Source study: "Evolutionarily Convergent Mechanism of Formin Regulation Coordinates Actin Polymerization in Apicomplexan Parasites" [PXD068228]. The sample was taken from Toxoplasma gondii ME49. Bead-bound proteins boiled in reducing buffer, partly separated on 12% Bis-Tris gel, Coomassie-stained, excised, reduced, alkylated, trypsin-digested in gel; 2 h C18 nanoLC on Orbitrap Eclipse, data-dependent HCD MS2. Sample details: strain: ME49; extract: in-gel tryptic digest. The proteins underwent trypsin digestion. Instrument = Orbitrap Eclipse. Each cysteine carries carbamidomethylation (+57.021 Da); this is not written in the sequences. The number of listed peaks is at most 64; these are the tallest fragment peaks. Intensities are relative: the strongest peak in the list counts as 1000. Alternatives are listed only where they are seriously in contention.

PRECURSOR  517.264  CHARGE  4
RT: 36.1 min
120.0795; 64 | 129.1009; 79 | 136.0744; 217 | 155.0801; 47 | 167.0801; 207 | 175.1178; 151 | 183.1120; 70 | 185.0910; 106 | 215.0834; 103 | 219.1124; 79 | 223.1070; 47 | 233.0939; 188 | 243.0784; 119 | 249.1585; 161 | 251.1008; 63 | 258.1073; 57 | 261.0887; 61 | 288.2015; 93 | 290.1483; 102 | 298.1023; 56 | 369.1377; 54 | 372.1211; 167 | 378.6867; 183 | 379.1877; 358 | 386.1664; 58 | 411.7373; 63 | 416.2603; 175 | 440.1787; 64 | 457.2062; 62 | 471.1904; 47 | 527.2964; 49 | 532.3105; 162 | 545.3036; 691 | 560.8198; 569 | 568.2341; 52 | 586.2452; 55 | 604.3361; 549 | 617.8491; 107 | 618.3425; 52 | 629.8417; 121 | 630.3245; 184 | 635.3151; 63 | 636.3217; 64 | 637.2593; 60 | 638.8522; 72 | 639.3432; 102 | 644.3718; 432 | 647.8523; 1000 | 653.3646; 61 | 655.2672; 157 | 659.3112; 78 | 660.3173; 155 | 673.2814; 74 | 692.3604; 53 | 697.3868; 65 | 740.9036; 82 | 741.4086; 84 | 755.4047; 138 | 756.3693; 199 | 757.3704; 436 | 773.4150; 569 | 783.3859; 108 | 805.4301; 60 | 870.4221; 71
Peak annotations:
175.1178 → y1 +R
411.7373 → y7++
532.3105 → y10++ +GAL
560.8198 → y11++ +G
604.3361 → y12++ +S
647.8523 → y13++ +S
697.3868 → y14++ +V
740.9036 → y15++ +S
805.4301 → y16++ +E
386.1664 → b4
457.2062 → b5 +A
586.2452 → b6 +E
673.2814 → b7 +S
692.3604 → y6-NH3
638.8522 → y13-H2O++
639.3432 → y13-NH3++
298.1023 → b3-NH3
369.1377 → b4-NH3
440.1787 → b5-NH3
568.2341 → b6-H2O
655.2672 → b7-H2O
258.1073 → int. ADA
741.4086 → y15++ isotope
Best match: QADAAESVSSGGALLHRPGSR (firm, 99%)
Modifications: none | Molecular formula: C84H140N30O31 | Calculated monoisotopic mass: 2065.0301 Da | Share of listed intensity explained: 37% | Backbone bonds with an ion: 10 of 20 | Taxon: Toxoplasma gondii | Precursor neutral mass: 2065.027 Da | Stretches of unproven order: Q1-A4, G12-L14, L15-S20